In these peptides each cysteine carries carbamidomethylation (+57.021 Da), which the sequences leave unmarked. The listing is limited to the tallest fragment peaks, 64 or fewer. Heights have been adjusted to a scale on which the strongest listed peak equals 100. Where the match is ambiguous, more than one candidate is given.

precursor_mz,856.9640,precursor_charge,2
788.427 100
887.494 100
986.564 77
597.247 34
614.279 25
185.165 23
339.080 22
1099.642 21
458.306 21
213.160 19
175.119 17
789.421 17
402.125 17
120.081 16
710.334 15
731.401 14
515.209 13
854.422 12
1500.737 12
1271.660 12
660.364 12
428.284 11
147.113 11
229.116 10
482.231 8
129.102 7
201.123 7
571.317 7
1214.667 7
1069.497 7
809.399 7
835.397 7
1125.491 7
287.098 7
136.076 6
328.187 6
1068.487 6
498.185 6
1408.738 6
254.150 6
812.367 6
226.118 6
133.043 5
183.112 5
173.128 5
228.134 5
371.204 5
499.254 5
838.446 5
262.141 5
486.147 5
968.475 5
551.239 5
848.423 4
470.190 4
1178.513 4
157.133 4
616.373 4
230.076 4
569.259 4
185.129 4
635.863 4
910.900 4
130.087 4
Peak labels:
175.119 → y1 +R
458.306 → y4 +GII
660.364 → y6 +SD
731.401 → y7 +A
788.427 → y8 +G
887.494 → y9 +V
986.564 → y10 +V
1099.642 → y11 +I
1214.667 → y12 +D
1500.737 → y15 +DNG
213.160 → b2 +VL
328.187 → b3 +D
499.254 → b5 +NG
614.279 → b6 +D
482.231 → b5-NH3
597.247 → b6-NH3
710.334 → b7-NH3
809.399 → b8-NH3
185.165 → a2
201.123 → LD-CO internal
228.134 → VGA internal
229.116 → LD internal
230.076 → DN internal
287.098 → DNG internal
402.125 → DNGD internal
Candidate: VLDNGDIVVGASDGIIR (0.99)
Mods: none; Bond coverage: 11 of 16; Organism: Homo sapiens

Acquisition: Sample origin: Homo sapiens. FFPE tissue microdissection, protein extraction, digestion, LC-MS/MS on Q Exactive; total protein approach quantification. Sample details: material: colorectal tissue, microdissected cells (FFPE); clinical group: cancer. Fragment ions were generated by HCD.